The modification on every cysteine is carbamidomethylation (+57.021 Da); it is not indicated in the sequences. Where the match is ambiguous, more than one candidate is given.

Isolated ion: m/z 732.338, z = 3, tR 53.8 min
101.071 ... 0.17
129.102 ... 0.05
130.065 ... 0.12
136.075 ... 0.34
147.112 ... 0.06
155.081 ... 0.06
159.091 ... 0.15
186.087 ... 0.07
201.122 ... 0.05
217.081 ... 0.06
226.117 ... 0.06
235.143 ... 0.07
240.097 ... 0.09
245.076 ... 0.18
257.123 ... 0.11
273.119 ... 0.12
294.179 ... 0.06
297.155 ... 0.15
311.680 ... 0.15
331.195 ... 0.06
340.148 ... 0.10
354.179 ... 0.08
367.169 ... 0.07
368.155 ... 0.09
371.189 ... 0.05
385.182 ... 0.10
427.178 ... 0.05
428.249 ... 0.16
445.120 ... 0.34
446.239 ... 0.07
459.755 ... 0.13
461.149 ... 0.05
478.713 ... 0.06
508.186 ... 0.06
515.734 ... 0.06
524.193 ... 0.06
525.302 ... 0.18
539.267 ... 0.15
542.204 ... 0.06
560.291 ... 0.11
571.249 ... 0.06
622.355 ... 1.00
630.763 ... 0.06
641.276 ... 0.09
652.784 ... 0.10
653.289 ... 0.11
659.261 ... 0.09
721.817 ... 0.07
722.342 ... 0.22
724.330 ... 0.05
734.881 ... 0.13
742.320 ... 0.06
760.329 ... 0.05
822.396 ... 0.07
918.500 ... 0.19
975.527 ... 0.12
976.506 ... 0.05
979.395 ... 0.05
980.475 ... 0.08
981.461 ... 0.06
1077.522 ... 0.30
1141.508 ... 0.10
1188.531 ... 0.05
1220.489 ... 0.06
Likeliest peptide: EDLSDVTDEDTGPAQPPPPSK [0.90]
Elemental formula: C92H143N23O39
Theoretical neutral mass: 2193.9914 Da
Intensity explained: 45%
Cleavages seen: 9 of 20
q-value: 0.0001
Protein match: Rab-like protein 6 (Rabl6, A6JT87)
Protein's organism: Rattus norvegicus
Neutral mass: 2193.992 Da
Annotated peaks: 101.071 = imm(Q); 129.102 = y1-H2O; 147.112 = y1; 217.081 = a2; 226.117 = int. GPA; 245.076 = b2; 297.155 = int. PAQ; 311.680 = y6^2+; 331.195 = y3; 340.148 = b3-H2O; 354.179 = int. GPAQ; 427.178 = b4-H2O; 428.249 = y4; 459.755 = y9^2+; 461.149 = int. TDED; 525.302 = y5; 542.204 = b5-H2O; 622.355 = y6; 641.276 = b6-H2O; 742.320 = b7-H2O; 760.329 = b7; 918.500 = y9; 975.527 = y10; 1220.489 = b11

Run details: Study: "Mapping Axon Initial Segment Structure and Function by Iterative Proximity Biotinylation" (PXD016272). Species sampled: Rattus norvegicus. The sample: strain: Sprague-Dawley; material: primary hippocampal neurons; extract: streptavidin pull-down of biotinylated proteins. enzyme=trypsin. Fragmented using HCD.